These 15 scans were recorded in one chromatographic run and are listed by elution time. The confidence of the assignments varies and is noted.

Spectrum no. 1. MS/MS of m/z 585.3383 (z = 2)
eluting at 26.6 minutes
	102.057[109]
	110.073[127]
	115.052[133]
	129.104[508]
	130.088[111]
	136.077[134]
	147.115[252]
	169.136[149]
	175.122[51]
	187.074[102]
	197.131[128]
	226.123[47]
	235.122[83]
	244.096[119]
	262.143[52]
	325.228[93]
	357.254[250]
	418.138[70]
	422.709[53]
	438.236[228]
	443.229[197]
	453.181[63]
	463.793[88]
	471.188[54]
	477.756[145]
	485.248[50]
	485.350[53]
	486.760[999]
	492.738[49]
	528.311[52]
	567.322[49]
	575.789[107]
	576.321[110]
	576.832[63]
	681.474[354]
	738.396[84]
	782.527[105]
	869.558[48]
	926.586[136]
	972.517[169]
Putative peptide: GGEGSTPVKPIK
Probability correct: 99%
Alternatives: none close
Monoisotopic mass: 1168.6452 Da
Explained intensity: 43%
Assignments:
	102.057[109] imm E
	110.073[127] n/a
	115.052[133] b(2)
	129.104[508] y(1)-H2O
	130.088[111] y(1)-NH3
	136.077[134] n/a
	147.115[252] y(1)
	169.136[149] n/a
	175.122[51] n/a
	187.074[102] n/a
	197.131[128] n/a
	226.123[47] n/a
	235.122[83] n/a
	244.096[119] b(3)
	262.143[52] n/a
	325.228[93] PVK internal
	357.254[250] y(3)
	418.138[70] n/a
	422.709[53] n/a
	438.236[228] n/a
	443.229[197] n/a
	453.181[63] n/a
	463.793[88] y(9) 2+
	471.188[54] b(6)-H2O
	477.756[145] n/a
	485.248[50] n/a
	485.350[53] y(4)
	486.760[999] n/a
	492.738[49] n/a
	528.311[52] y(10) 2+
	567.322[49] n/a
	575.789[107] n/a
	576.321[110] n/a
	576.832[63] n/a
	681.474[354] y(6)
	738.396[84] n/a
	782.527[105] y(7)
	869.558[48] y(8)
	926.586[136] y(9)
	972.517[169] n/a

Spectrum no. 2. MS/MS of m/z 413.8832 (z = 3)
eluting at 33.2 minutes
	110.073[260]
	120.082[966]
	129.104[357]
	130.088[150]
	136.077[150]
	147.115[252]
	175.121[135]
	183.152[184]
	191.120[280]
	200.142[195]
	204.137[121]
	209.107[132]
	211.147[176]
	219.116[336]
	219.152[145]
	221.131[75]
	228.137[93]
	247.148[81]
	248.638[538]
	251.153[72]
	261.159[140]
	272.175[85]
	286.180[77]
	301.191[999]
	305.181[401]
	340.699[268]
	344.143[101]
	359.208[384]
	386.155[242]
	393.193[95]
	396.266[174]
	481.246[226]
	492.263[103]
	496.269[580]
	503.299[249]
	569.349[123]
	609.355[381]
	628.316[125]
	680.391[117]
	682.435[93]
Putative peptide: AHTTVTFGYNK selected as M+1
Probability correct: 99%
Alternatives: none close
Monoisotopic mass: 1237.6091 Da
Explained intensity: 31%
Assignments:
	110.073[260] imm H
	120.082[966] imm F
	129.104[357] y(1)-H2O
	130.088[150] y(1)-NH3
	136.077[150] imm Y
	147.115[252] y(1)
	175.121[135] n/a
	183.152[184] n/a
	191.120[280] n/a
	200.142[195] n/a
	204.137[121] n/a
	209.107[132] b(2)
	211.147[176] n/a
	219.116[336] n/a
	219.152[145] n/a
	221.131[75] n/a
	228.137[93] n/a
	247.148[81] n/a
	248.638[538] n/a
	251.153[72] n/a
	261.159[140] y(2)
	272.175[85] n/a
	286.180[77] n/a
	301.191[999] n/a
	305.181[401] n/a
	340.699[268] n/a
	344.143[101] n/a
	359.208[384] n/a
	386.155[242] n/a
	393.193[95] b(4)-H2O
	396.266[174] n/a
	481.246[226] y(4)
	492.263[103] b(5)-H2O
	496.269[580] n/a
	503.299[249] n/a
	569.349[123] n/a
	609.355[381] n/a
	628.316[125] y(5)
	680.391[117] n/a
	682.435[93] n/a

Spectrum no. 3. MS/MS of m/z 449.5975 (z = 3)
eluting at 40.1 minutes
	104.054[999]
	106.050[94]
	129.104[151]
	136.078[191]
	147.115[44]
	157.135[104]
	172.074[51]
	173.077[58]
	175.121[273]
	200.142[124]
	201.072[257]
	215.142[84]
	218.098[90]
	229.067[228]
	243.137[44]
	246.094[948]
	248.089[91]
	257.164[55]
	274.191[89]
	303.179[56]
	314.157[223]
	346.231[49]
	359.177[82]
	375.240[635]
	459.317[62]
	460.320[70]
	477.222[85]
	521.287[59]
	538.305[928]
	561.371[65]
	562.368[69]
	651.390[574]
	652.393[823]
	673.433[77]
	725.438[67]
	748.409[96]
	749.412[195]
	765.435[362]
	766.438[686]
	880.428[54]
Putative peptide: IEETSLAEVVKK selected as M+1
Probability correct: 25%
Alternatives: none close
Assignments:
	104.054[999] n/a
	106.050[94] n/a
	129.104[151] y(1)-H2O
	136.078[191] n/a
	147.115[44] y(1)
	157.135[104] n/a
	172.074[51] n/a
	173.077[58] n/a
	175.121[273] n/a
	200.142[124] n/a
	201.072[257] n/a
	215.142[84] a(2)
	218.098[90] n/a
	229.067[228] n/a
	243.137[44] b(2)
	246.094[948] n/a
	248.089[91] n/a
	257.164[55] n/a
	274.191[89] n/a
	303.179[56] n/a
	314.157[223] n/a
	346.231[49] n/a
	359.177[82] n/a
	375.240[635] n/a
	459.317[62] n/a
	460.320[70] n/a
	477.222[85] n/a
	521.287[59] n/a
	538.305[928] n/a
	561.371[65] n/a
	562.368[69] n/a
	651.390[574] n/a
	652.393[823] n/a
	673.433[77] y(6)
	725.438[67] n/a
	748.409[96] n/a
	749.412[195] n/a
	765.435[362] n/a
	766.438[686] n/a
	880.428[54] n/a

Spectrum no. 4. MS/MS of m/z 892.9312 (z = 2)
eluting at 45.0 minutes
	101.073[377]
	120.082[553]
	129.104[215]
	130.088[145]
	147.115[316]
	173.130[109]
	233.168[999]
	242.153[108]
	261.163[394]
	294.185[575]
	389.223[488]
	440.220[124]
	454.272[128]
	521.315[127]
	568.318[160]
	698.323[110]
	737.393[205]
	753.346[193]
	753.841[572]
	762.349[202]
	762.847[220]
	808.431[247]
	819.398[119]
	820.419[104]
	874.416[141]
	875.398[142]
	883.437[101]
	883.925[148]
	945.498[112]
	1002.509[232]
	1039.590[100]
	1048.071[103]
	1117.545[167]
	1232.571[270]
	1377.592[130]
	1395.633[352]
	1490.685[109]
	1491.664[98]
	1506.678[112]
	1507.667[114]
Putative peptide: FIQYDDGHASENIFK selected as M+1
Probability correct: 99%
Alternatives: none close
Monoisotopic mass: 1782.8213 Da
Explained intensity: 82%
Assignments:
	101.073[377] imm Q
	120.082[553] imm F
	129.104[215] y(1)-H2O
	130.088[145] y(1)-NH3
	147.115[316] y(1)
	173.130[109] n/a
	233.168[999] a(2)
	242.153[108] IQ internal
	261.163[394] b(2)
	294.185[575] y(2)
	389.223[488] b(3)
	440.220[124] n/a
	454.272[128] n/a
	521.315[127] y(4)
	568.318[160] n/a
	698.323[110] y(12) 2+
	737.393[205] y(6)
	753.346[193] y(13)-H2O 2+
	753.841[572] y(13)-NH3 2+
	762.349[202] y(13) 2+
	762.847[220] y(13) 2+ isotope
	808.431[247] y(7)
	819.398[119] n/a
	820.419[104] n/a
	874.416[141] n/a
	875.398[142] n/a
	883.437[101] n/a
	883.925[148] n/a
	945.498[112] y(8)
	1002.509[232] y(9)
	1039.590[100] n/a
	1048.071[103] n/a
	1117.545[167] y(10)
	1232.571[270] y(11)
	1377.592[130] b(12)
	1395.633[352] y(12)
	1490.685[109] b(13)
	1491.664[98] n/a
	1506.678[112] y(13)-NH3
	1507.667[114] n/a

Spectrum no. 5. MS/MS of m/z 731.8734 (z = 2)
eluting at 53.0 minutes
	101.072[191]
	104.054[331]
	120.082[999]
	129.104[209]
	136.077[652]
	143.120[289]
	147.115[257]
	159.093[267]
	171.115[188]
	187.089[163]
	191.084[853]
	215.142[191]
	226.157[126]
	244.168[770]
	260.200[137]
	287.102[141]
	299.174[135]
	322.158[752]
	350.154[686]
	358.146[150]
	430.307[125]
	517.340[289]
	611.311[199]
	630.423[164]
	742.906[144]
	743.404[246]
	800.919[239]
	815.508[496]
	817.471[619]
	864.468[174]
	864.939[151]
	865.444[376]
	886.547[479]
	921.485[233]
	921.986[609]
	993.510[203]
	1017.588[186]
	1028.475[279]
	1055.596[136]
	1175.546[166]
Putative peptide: NGDMNLPVTTIMR selected as M+1
Probability correct: 40%
Alternatives: none close
Assignments:
	101.072[191] n/a
	104.054[331] imm M
	120.082[999] n/a
	129.104[209] n/a
	136.077[652] n/a
	143.120[289] n/a
	147.115[257] n/a
	159.093[267] n/a
	171.115[188] n/a
	187.089[163] n/a
	191.084[853] n/a
	215.142[191] n/a
	226.157[126] n/a
	244.168[770] n/a
	260.200[137] n/a
	287.102[141] b(3)
	299.174[135] n/a
	322.158[752] n/a
	350.154[686] n/a
	358.146[150] n/a
	430.307[125] n/a
	517.340[289] n/a
	611.311[199] n/a
	630.423[164] n/a
	742.906[144] n/a
	743.404[246] n/a
	800.919[239] n/a
	815.508[496] n/a
	817.471[619] y(7)
	864.468[174] n/a
	864.939[151] n/a
	865.444[376] n/a
	886.547[479] n/a
	921.485[233] n/a
	921.986[609] n/a
	993.510[203] n/a
	1017.588[186] n/a
	1028.475[279] n/a
	1055.596[136] n/a
	1175.546[166] n/a

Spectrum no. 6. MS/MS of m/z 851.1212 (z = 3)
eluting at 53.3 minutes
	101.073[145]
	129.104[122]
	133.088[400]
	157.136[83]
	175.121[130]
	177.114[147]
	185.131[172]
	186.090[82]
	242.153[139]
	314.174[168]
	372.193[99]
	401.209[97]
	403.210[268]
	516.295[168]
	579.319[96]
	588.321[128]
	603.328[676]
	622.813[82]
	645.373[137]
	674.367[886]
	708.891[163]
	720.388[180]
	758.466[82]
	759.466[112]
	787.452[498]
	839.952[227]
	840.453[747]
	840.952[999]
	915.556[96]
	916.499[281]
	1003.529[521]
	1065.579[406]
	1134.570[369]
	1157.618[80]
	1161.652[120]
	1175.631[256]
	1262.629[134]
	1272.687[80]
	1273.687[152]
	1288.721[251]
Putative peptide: ANGGAVLHPSLSAIQMSEIASINNR selected as M+1
Probability correct: 99%
Alternatives: none close
Monoisotopic mass: 2549.3020 Da
Explained intensity: 61%
Assignments:
	101.073[145] imm Q
	129.104[122] n/a
	133.088[400] n/a
	157.136[83] AI-CO internal
	175.121[130] y(1)
	177.114[147] n/a
	185.131[172] AI internal
	186.090[82] b(2)
	242.153[139] IQ internal
	314.174[168] EIA internal
	372.193[99] n/a
	401.209[97] SEIA internal
	403.210[268] y(3)
	516.295[168] y(4)
	579.319[96] b(13)-H2O 2+
	588.321[128] b(13) 2+
	603.328[676] y(5)
	622.813[82] y(11)-H2O 2+
	645.373[137] n/a
	674.367[886] y(6)
	708.891[163] b(15) 2+
	720.388[180] b(8)
	758.466[82] n/a
	759.466[112] n/a
	787.452[498] y(7)
	839.952[227] n/a
	840.453[747] n/a
	840.952[999] n/a
	915.556[96] n/a
	916.499[281] y(8)
	1003.529[521] y(9)
	1065.579[406] n/a
	1134.570[369] y(10)
	1157.618[80] b(13)-H2O
	1161.652[120] n/a
	1175.631[256] b(13)
	1262.629[134] y(11)
	1272.687[80] n/a
	1273.687[152] n/a
	1288.721[251] b(14)

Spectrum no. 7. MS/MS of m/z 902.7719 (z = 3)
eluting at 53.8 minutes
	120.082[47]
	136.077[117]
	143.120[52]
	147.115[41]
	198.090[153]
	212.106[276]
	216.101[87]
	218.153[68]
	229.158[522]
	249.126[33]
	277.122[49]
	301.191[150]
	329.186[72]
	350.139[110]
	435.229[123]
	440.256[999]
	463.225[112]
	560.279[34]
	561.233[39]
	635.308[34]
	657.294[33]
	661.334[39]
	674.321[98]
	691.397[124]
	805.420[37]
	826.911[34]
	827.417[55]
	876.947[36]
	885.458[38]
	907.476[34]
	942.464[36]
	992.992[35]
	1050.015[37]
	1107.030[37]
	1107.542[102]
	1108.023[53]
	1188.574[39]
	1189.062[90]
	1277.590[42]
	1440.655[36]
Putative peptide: ASGLYDNTMVVLYGDHYGISNTDAK selected as M+2
Probability correct: 90%
Alternatives: none close
Monoisotopic mass: 2703.2486 Da
Explained intensity: 23%
Species: Leuconostoc gelidum
Assignments:
	120.082[47] n/a
	136.077[117] imm Y
	143.120[52] n/a
	147.115[41] y(1)
	198.090[153] b(3)-H2O
	212.106[276] n/a
	216.101[87] b(3)
	218.153[68] y(2)
	229.158[522] n/a
	249.126[33] n/a
	277.122[49] n/a
	301.191[150] a(4)
	329.186[72] b(4)
	350.139[110] n/a
	435.229[123] n/a
	440.256[999] n/a
	463.225[112] n/a
	560.279[34] n/a
	561.233[39] n/a
	635.308[34] y(6)
	657.294[33] n/a
	661.334[39] n/a
	674.321[98] n/a
	691.397[124] n/a
	805.420[37] y(8)
	826.911[34] y(15) 2+
	827.417[55] y(15) 2+ isotope
	876.947[36] n/a
	885.458[38] n/a
	907.476[34] n/a
	942.464[36] n/a
	992.992[35] n/a
	1050.015[37] n/a
	1107.030[37] y(20) 2+
	1107.542[102] n/a
	1108.023[53] n/a
	1188.574[39] n/a
	1189.062[90] n/a
	1277.590[42] y(12)
	1440.655[36] y(13)

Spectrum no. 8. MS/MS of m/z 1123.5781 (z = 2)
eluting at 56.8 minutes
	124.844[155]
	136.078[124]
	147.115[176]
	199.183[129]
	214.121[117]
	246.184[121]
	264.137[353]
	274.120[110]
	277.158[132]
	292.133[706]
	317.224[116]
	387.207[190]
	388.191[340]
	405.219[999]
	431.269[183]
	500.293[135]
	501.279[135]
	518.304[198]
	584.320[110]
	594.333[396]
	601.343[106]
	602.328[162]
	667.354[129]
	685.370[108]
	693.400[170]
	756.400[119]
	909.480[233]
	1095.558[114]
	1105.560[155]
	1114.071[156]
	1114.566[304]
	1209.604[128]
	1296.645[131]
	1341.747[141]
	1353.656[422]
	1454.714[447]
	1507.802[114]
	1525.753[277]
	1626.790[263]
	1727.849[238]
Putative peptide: QYLLTTATGSNWSEVYNAVK selected as M+1
Probability correct: 99%
Alternatives: none close
Monoisotopic mass: 2244.1063 Da
Explained intensity: 86%
Species: Leuconostoc gasicomitatum
Assignments:
	124.844[155] n/a
	136.078[124] imm Y
	147.115[176] y(1)
	199.183[129] n/a
	214.121[117] n/a
	246.184[121] y(2)
	264.137[353] a(2)
	274.120[110] b(2)-H2O
	277.158[132] YL internal
	292.133[706] b(2)
	317.224[116] y(3)
	387.207[190] b(3)-H2O
	388.191[340] b(3)-NH3
	405.219[999] b(3)
	431.269[183] y(4)
	500.293[135] b(4)-H2O
	501.279[135] b(4)-NH3
	518.304[198] b(4)
	584.320[110] n/a
	594.333[396] y(5)
	601.343[106] b(5)-H2O
	602.328[162] b(5)-NH3
	667.354[129] n/a
	685.370[108] n/a
	693.400[170] y(6)
	756.400[119] n/a
	909.480[233] y(8)
	1095.558[114] y(9)
	1105.560[155] n/a
	1114.071[156] p-H2O 2+
	1114.566[304] p-NH3 2+
	1209.604[128] y(10)
	1296.645[131] y(11)
	1341.747[141] n/a
	1353.656[422] y(12)
	1454.714[447] y(13)
	1507.802[114] n/a
	1525.753[277] y(14)
	1626.790[263] y(15)
	1727.849[238] y(16)

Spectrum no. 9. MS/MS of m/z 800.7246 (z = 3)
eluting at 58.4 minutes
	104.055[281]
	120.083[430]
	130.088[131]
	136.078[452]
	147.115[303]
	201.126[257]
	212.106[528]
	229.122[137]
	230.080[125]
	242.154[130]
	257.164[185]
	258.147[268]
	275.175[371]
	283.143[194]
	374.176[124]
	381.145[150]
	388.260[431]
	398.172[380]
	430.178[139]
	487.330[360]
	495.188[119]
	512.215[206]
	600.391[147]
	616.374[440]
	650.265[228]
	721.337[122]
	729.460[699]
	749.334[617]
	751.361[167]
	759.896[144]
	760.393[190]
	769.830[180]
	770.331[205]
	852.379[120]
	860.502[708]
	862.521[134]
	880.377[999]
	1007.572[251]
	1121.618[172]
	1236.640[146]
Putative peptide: YEHGYVMPNADNFMLEVIQK selected as M+2
Probability correct: 99%
Alternatives: none close
Monoisotopic mass: 2397.1133 Da
Explained intensity: 94%
Assignments:
	104.055[281] imm M
	120.083[430] imm F
	130.088[131] y(1)-NH3
	136.078[452] imm Y
	147.115[303] y(1)
	201.126[257] EV-CO internal
	212.106[528] PN internal
	229.122[137] EV internal
	230.080[125] DN internal
	242.154[130] IQ internal
	257.164[185] y(2)-H2O
	258.147[268] y(2)-NH3
	275.175[371] y(2)
	283.143[194] PNA internal
	374.176[124] MLE internal
	381.145[150] n/a
	388.260[431] y(3)
	398.172[380] PNAD internal
	430.178[139] b(3)
	487.330[360] y(4)
	495.188[119] n/a
	512.215[206] PNADN internal
	600.391[147] n/a
	616.374[440] y(5)
	650.265[228] b(5)
	721.337[122] a(6)
	729.460[699] y(6)
	749.334[617] b(6)
	751.361[167] n/a
	759.896[144] y(13) 2+
	760.393[190] y(13) 2+ isotope
	769.830[180] b(13) 2+
	770.331[205] b(13) 2+ isotope
	852.379[120] a(7)
	860.502[708] y(7)
	862.521[134] n/a
	880.377[999] b(7)
	1007.572[251] y(8)
	1121.618[172] y(9)
	1236.640[146] y(10)

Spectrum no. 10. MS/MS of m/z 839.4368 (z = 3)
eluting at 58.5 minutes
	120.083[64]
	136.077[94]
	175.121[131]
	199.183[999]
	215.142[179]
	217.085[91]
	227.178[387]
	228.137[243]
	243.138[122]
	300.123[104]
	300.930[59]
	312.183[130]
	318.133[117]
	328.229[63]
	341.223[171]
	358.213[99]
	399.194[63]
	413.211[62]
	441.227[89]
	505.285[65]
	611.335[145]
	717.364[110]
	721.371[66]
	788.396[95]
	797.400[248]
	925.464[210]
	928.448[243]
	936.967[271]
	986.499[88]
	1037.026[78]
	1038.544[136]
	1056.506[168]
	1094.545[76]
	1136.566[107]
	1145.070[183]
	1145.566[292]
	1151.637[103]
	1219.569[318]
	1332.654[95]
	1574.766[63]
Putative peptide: LITDTVGQLNQIYQMGEGLEHR selected as M+1
Probability correct: 99%
Alternatives: none close
Monoisotopic mass: 2514.2537 Da
Explained intensity: 80%
Species: Leuconostoc gelidum
Assignments:
	120.083[64] n/a
	136.077[94] imm Y
	175.121[131] y(1)
	199.183[999] a(2)
	215.142[179] IT internal
	217.085[91] TD internal
	227.178[387] b(2)
	228.137[243] LN internal
	243.138[122] LE internal
	300.123[104] TDT-H2O internal
	300.930[59] n/a
	312.183[130] y(2)
	318.133[117] TDT internal
	328.229[63] b(3)
	341.223[171] n/a
	358.213[99] n/a
	399.194[63] n/a
	413.211[62] n/a
	441.227[89] y(3)
	505.285[65] n/a
	611.335[145] y(5)
	717.364[110] n/a
	721.371[66] n/a
	788.396[95] n/a
	797.400[248] y(7)
	925.464[210] n/a
	928.448[243] y(8)
	936.967[271] y(16) 2+
	986.499[88] y(17) 2+
	1037.026[78] y(18) 2+
	1038.544[136] n/a
	1056.506[168] y(9)
	1094.545[76] y(19) 2+
	1136.566[107] y(20)-NH3 2+
	1145.070[183] y(20) 2+
	1145.566[292] y(20) 2+ isotope
	1151.637[103] n/a
	1219.569[318] y(10)
	1332.654[95] y(11)
	1574.766[63] y(13)

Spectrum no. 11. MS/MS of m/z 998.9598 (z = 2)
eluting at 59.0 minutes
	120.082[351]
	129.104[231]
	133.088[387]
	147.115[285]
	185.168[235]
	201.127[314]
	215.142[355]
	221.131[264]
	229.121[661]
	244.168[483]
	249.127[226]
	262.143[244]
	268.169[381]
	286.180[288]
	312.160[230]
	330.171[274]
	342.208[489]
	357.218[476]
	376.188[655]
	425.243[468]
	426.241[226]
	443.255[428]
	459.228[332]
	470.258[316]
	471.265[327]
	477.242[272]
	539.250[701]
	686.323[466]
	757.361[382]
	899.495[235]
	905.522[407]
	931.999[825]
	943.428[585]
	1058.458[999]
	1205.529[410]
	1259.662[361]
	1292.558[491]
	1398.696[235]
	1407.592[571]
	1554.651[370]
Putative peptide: LDITFDSFN[Deamidated]GEAFYNDK
Probability correct: 99%
Alternatives: none close
Monoisotopic mass: 1995.8738 Da
Explained intensity: 66%
Assignments:
	120.082[351] imm F
	129.104[231] y(1)-H2O
	133.088[387] n/a
	147.115[285] y(1)
	185.168[235] n/a
	201.127[314] a(2)
	215.142[355] IT internal
	221.131[264] TF-CO internal
	229.121[661] b(2)
	244.168[483] n/a
	249.127[226] TF internal
	262.143[244] y(2)
	268.169[381] n/a
	286.180[288] n/a
	312.160[230] DIT-H2O internal
	330.171[274] DIT internal
	342.208[489] b(3)
	357.218[476] n/a
	376.188[655] y(3)
	425.243[468] b(4)-H2O
	426.241[226] n/a
	443.255[428] b(4)
	459.228[332] n/a
	470.258[316] n/a
	471.265[327] n/a
	477.242[272] DITF internal
	539.250[701] y(4)
	686.323[466] y(5)
	757.361[382] y(6)
	899.495[235] n/a
	905.522[407] n/a
	931.999[825] n/a
	943.428[585] y(8)
	1058.458[999] y(9)
	1205.529[410] y(10)
	1259.662[361] n/a
	1292.558[491] y(11)
	1398.696[235] n/a
	1407.592[571] y(12)
	1554.651[370] y(13)

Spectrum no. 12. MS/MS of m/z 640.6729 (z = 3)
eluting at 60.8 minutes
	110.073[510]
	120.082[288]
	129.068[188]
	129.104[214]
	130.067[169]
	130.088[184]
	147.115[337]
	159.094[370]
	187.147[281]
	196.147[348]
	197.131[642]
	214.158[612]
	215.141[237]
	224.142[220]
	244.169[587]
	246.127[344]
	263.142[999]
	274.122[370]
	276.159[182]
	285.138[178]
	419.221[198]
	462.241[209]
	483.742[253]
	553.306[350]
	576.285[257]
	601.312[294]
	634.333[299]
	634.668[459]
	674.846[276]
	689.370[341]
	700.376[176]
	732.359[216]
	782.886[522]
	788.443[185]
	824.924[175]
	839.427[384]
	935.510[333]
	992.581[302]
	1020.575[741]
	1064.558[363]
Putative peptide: QILTDFHEFVLNWEK selected as M+1
Probability correct: 99%
Alternatives: none close
Monoisotopic mass: 1917.9625 Da
Explained intensity: 69%
Assignments:
	110.073[510] imm H
	120.082[288] imm F
	129.068[188] n/a
	129.104[214] y(1)-H2O
	130.067[169] n/a
	130.088[184] y(1)-NH3
	147.115[337] y(1)
	159.094[370] imm W
	187.147[281] LT-CO internal
	196.147[348] n/a
	197.131[642] LT-H2O internal
	214.158[612] a(2)
	215.141[237] LT internal
	224.142[220] b(2)-H2O
	244.169[587] n/a
	246.127[344] n/a
	263.142[999] n/a
	274.122[370] n/a
	276.159[182] y(2)
	285.138[178] FH internal
	419.221[198] b(7)-H2O 2+
	462.241[209] y(3)
	483.742[253] b(8)-H2O 2+
	553.306[350] b(5)-H2O
	576.285[257] y(4)
	601.312[294] y(9) 2+
	634.333[299] p-H2O 3+
	634.668[459] p-H2O 3+ isotope
	674.846[276] y(10) 2+
	689.370[341] y(5)
	700.376[176] b(6)-H2O
	732.359[216] y(11) 2+
	782.886[522] y(12) 2+
	788.443[185] y(6)
	824.924[175] n/a
	839.427[384] y(13) 2+
	935.510[333] y(7)
	992.581[302] n/a
	1020.575[741] n/a
	1064.558[363] y(8)

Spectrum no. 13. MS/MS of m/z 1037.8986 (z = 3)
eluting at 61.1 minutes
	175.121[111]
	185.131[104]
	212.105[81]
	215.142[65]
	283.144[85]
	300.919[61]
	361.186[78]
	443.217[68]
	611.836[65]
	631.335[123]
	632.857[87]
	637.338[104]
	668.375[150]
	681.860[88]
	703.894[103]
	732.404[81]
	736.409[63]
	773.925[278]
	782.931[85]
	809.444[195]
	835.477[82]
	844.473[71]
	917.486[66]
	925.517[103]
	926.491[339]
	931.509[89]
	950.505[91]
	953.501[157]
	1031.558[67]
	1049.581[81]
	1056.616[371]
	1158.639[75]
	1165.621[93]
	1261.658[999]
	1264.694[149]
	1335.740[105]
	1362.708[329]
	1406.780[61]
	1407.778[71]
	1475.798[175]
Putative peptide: LALDGDVRPDIVAAGTALTPDVDVVYIADR selected as M+1
Probability correct: 99%
Alternatives: none close
Monoisotopic mass: 3109.6295 Da
Explained intensity: 69%
Species: Leuconostoc gelidum
Assignments:
	175.121[111] y(1)
	185.131[104] b(2)
	212.105[81] n/a
	215.142[65] LT internal
	283.144[85] n/a
	300.919[61] n/a
	361.186[78] y(3)
	443.217[68] n/a
	611.836[65] n/a
	631.335[123] y(11) 2+
	632.857[87] b(12) 2+
	637.338[104] y(5)
	668.375[150] b(13) 2+
	681.860[88] y(12) 2+
	703.894[103] b(14) 2+
	732.404[81] b(15) 2+
	736.409[63] y(6)
	773.925[278] y(14) 2+
	782.931[85] b(16) 2+
	809.444[195] b(17)-H2O 2+
	835.477[82] y(7)
	844.473[71] n/a
	917.486[66] n/a
	925.517[103] b(19) 2+
	926.491[339] n/a
	931.509[89] n/a
	950.505[91] y(8)
	953.501[157] n/a
	1031.558[67] b(21) 2+
	1049.581[81] y(9)
	1056.616[371] n/a
	1158.639[75] n/a
	1165.621[93] n/a
	1261.658[999] y(11)
	1264.694[149] n/a
	1335.740[105] b(13)
	1362.708[329] y(12)
	1406.780[61] b(14)
	1407.778[71] b(14) isotope
	1475.798[175] y(13)

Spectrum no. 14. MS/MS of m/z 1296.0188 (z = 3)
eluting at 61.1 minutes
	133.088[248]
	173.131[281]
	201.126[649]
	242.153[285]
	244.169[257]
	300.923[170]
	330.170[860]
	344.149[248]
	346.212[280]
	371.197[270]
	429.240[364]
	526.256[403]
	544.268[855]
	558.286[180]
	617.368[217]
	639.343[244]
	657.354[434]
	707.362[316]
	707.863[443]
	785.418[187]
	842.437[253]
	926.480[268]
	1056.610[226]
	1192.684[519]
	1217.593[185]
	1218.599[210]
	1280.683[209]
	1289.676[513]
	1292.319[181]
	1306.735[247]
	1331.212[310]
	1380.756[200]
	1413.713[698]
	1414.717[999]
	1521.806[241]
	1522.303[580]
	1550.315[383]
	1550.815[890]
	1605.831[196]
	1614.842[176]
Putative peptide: SLEVDIQGPADVTAADLQ[Deamidated]AGADVEVLNPDLHIATVAAGK selected as M+1
Probability correct: 65%
Alternatives: SLEVDIQGPADVTAADLQAGADVEVLN[Deamidated]PDLHIATVAAGK selected as M+1, 20%
Species: Leuconostoc gelidum
Assignments, assuming the first:
	133.088[248] n/a
	173.131[281] a(2)
	201.126[649] b(2)
	242.153[285] IQ internal
	244.169[257] n/a
	300.923[170] n/a
	330.170[860] b(3)
	344.149[248] EVD internal
	346.212[280] y(4)
	371.197[270] AADL internal
	429.240[364] b(4)
	526.256[403] b(5)-H2O
	544.268[855] b(5)
	558.286[180] n/a
	617.368[217] y(7)
	639.343[244] b(6)-H2O
	657.354[434] b(6)
	707.362[316] n/a
	707.863[443] n/a
	785.418[187] b(7)
	842.437[253] b(8)
	926.480[268] n/a
	1056.610[226] n/a
	1192.684[519] y(12)
	1217.593[185] n/a
	1218.599[210] n/a
	1280.683[209] y(26) 2+
	1289.676[513] p-H2O 3+
	1292.319[181] n/a
	1306.735[247] y(13)
	1331.212[310] y(27) 2+
	1380.756[200] n/a
	1413.713[698] n/a
	1414.717[999] n/a
	1521.806[241] n/a
	1522.303[580] y(31) 2+
	1550.315[383] n/a
	1550.815[890] y(32) 2+
	1605.831[196] y(33)-H2O 2+
	1614.842[176] y(33) 2+

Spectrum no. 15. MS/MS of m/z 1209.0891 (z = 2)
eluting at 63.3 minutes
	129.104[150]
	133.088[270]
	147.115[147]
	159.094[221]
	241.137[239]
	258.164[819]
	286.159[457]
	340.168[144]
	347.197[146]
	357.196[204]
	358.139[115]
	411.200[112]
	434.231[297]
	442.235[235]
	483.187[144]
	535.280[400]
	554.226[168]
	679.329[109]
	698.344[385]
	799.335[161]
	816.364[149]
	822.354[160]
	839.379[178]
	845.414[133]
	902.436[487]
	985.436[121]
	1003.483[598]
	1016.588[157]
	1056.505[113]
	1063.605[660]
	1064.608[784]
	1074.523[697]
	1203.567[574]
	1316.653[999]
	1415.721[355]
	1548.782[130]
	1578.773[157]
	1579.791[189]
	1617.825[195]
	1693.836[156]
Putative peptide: WVAND[Dehydrated]GVDYVLEATGFYTSAEK
Probability correct: 75%
Alternatives: WVANDGVD[Dehydrated]YVLEATGFYTSAEK, 10%
The site of the modification is ambiguous.
Assignments, assuming the first:
	129.104[150] y(1)-H2O
	133.088[270] n/a
	147.115[147] y(1)
	159.094[221] imm W
	241.137[239] n/a
	258.164[819] a(2)
	286.159[457] b(2)
	340.168[144] n/a
	347.197[146] y(3)
	357.196[204] b(3)
	358.139[115] n/a
	411.200[112] n/a
	434.231[297] y(4)
	442.235[235] n/a
	483.187[144] n/a
	535.280[400] y(5)
	554.226[168] n/a
	679.329[109] n/a
	698.344[385] y(6)
	799.335[161] n/a
	816.364[149] n/a
	822.354[160] b(8)-NH3
	839.379[178] b(8)
	845.414[133] y(7)
	902.436[487] y(8)
	985.436[121] n/a
	1003.483[598] y(9)
	1016.588[157] n/a
	1056.505[113] y(10)-H2O
	1063.605[660] n/a
	1064.608[784] n/a
	1074.523[697] y(10)
	1203.567[574] y(11)
	1316.653[999] y(12)
	1415.721[355] y(13)
	1548.782[130] n/a
	1578.773[157] n/a
	1579.791[189] n/a
	1617.825[195] n/a
	1693.836[156] n/a

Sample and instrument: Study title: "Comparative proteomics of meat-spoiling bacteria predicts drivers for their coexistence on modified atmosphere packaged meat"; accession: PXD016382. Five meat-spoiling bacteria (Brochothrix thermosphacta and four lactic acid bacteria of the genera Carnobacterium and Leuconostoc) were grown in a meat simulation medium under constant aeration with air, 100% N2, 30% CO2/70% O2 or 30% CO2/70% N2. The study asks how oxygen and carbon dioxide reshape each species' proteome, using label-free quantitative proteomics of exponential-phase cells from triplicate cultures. The sample: material: bacterial cells; medium: meat simulation medium; time: exponential growth phase. Protein digestion was performed with trypsin. Spectra were recorded on Q Exactive HF-X using HCD fragmentation.